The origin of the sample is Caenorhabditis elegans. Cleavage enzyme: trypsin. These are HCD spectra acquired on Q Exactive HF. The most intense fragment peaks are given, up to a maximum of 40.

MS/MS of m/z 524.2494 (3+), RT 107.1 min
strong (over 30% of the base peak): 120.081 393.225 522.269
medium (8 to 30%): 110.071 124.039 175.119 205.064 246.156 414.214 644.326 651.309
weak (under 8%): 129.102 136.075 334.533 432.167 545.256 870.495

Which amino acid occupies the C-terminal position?
Arginine, written R.

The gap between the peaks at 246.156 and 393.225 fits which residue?
The residue mass of phenylalanine (F) is 147.068, which matches the gap of 147.069.

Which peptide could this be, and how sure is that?
IYHMVFEEEFAR (confidence 99%)

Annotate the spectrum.
immonium F: 120.081
y3+: 393.225
y4+: 522.269
y5+: 651.309
y1+: 175.119
b3+: 414.214
immonium H: 110.071
y2+: 246.156
b5+: 644.326
immonium Y: 136.075
b4+: 545.256

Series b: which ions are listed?
b3, b4 and b5.